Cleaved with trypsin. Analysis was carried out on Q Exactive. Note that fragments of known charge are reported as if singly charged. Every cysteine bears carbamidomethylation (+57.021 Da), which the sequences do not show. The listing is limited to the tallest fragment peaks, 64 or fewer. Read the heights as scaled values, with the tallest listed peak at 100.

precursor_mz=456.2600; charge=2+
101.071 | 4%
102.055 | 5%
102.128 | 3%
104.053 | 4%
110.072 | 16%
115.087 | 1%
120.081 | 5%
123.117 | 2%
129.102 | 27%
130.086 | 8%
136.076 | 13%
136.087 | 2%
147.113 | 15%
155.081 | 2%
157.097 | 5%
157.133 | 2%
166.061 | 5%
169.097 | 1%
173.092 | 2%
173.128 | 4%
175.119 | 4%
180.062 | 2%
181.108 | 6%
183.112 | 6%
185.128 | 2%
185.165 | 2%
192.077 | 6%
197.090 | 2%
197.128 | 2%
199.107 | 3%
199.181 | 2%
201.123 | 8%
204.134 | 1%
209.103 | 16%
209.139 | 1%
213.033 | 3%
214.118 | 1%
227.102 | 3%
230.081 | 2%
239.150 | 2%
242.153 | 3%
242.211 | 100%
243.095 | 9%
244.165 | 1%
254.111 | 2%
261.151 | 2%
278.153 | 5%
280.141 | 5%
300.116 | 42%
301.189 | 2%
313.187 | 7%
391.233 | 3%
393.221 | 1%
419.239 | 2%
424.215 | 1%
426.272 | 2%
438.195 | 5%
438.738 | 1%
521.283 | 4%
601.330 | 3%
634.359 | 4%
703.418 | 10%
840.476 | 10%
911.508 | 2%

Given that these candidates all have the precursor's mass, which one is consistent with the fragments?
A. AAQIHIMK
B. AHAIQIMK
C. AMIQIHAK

(B)

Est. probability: 0.99
Peak annotations:
| m/z | ion |
|---|---|
| 101.071 | immonium Q |
| 104.053 | immonium M |
| 110.072 | immonium H |
| 129.102 | y1-18 |
| 130.086 | y1-17 |
| 147.113 | y1 |
| 181.108 | a2 |
| 209.103 | b2 |
| 278.153 | y2 |
| 280.141 | b3 |
| 313.187 | int(AIQ) |
| 391.233 | y3 |
| 393.221 | b4 |
| 426.272 | int(AIQI) |
| 521.283 | b5 |
| 703.418 | y6 |
| 840.476 | y7 |
| 911.508 | p |